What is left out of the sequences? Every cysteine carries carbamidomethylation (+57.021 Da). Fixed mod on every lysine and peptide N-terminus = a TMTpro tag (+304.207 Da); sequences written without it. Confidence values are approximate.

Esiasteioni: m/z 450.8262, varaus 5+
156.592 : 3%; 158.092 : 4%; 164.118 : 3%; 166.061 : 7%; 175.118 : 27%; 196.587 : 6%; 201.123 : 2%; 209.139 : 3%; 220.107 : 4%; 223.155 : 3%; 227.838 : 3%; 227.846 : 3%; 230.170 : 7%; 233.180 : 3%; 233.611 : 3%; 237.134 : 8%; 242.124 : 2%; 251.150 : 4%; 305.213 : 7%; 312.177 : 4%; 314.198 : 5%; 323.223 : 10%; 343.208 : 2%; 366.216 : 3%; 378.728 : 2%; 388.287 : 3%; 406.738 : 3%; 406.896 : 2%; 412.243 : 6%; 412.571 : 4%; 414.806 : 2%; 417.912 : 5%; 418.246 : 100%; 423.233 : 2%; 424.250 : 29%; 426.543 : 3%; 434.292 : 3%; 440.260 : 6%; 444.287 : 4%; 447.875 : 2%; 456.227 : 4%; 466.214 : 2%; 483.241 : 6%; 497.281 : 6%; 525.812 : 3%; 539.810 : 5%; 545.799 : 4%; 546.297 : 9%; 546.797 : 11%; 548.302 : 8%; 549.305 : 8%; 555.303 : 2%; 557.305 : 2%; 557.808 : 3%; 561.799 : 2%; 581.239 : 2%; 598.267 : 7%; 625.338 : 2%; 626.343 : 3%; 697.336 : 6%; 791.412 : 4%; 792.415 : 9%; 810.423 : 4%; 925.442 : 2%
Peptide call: VHLENM(ox)GSHDIVDGNHR
Assignment confidence: very likely
Next best: none found
Modifications: oxidation on M6; Formula: C87[13C]7H149N29[15N]2O31S; Calculated mass: 2249.0932 Da; Matched intensity: 21%; Bond coverage: 7 of 16; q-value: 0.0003; Precursor neutral mass: 2249.095 Da
Peak identities: 175.118: y1, 312.177: y2, 156.592: y2²⁺, 483.241: y4, 242.124: y4²⁺, 598.267: y5, 697.336: y6, 810.423: y7, 925.442: y8, 158.092: y1-NH3, 466.214: y4-NH3, 233.611: y4-NH3²⁺, 581.239: y5-NH3, 792.415: y7-H2O, 305.213: cleaved tag

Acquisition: Sample organism: Homo sapiens. Proteolysis was carried out with trypsin. Fragmentation used: HCD.